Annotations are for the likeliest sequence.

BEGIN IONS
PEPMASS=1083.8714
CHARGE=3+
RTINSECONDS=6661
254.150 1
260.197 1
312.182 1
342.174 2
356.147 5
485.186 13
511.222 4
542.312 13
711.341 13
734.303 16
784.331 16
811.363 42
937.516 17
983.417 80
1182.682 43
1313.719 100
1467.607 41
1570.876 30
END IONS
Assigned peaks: y2 +LK = 260.20; y10^2 = 542.31; y11 +V = 1182.68; y12 +M = 1313.72; y15 +GTV = 1570.88; b4 = 511.22; b7 +TAQ = 811.36; b9 +GD = 983.42; b13 = 1467.61; int(VPG) = 254.15; int(NNL) = 342.17; int(PEE) = 356.15; int(PEEE) = 485.19
First choice: VTYM(+15.99)TAQGDPEEEVIGTVMVPGSQNNLLLK (highly likely)
Theoretical neutral mass: 3248.5945 Da
Cleavages seen: 9 of 29
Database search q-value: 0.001
Species: Homo sapiens
Order not fixed by the main ion series: V1-M4, T5-Q7, G8-D9, P10-E13, V14-I15, G16-V18, P21-L28, L29-K30

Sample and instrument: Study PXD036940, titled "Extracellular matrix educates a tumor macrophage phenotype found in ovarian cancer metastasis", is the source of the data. The material is from Homo sapiens. Sample details: clinical group: ovarian cancer metastasis; extract: ECM enrichment, urea solubilization, trypsin digest. Peptides were generated by digestion with trypsin. These spectra were measured on Q Exactive.